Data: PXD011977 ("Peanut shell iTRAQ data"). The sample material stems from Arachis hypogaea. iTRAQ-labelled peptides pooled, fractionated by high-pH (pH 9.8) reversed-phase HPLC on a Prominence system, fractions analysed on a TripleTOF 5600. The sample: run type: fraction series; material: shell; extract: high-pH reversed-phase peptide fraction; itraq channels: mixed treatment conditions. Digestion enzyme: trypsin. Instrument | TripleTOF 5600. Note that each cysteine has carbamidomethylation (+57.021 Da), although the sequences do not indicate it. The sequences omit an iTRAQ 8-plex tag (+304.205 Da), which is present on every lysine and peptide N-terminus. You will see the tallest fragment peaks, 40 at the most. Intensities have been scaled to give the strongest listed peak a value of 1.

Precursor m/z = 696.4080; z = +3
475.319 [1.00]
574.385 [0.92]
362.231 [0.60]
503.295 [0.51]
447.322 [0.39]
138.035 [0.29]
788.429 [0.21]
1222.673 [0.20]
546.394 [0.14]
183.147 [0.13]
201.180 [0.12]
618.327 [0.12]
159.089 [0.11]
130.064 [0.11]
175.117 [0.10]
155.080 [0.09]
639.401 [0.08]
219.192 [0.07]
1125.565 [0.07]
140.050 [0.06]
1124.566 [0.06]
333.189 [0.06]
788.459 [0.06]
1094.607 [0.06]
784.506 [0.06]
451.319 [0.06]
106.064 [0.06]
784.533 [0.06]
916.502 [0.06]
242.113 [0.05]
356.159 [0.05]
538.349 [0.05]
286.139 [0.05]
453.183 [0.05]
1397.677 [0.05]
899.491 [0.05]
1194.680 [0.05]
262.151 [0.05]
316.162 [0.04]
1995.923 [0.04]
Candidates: {"IRDLYEQIITSK": "90%"}
Mods: only the fixed ones
Formula: C80[13C]14H159N23[15N]2O27
Calculated mass: 2086.2248 Da
Precursor mass error: -10.8 ppm
Backbone bonds with an ion: 5 of 11
Protein match: Phosphoribulokinase (Ahy_Scaffold1g107368, A0A444WVJ5)
Species: Arachis hypogaea
Neutral mass: 2086.202 Da
Order taken from the database: I1-E6
Fragment matches: y(1) = 451.319, y(2) = 538.349, y(3) = 639.401, b(6) = 1094.607, b(7) = 1222.673, b(4)-H2O = 784.506, a(2) = 546.394, a(7) = 1194.680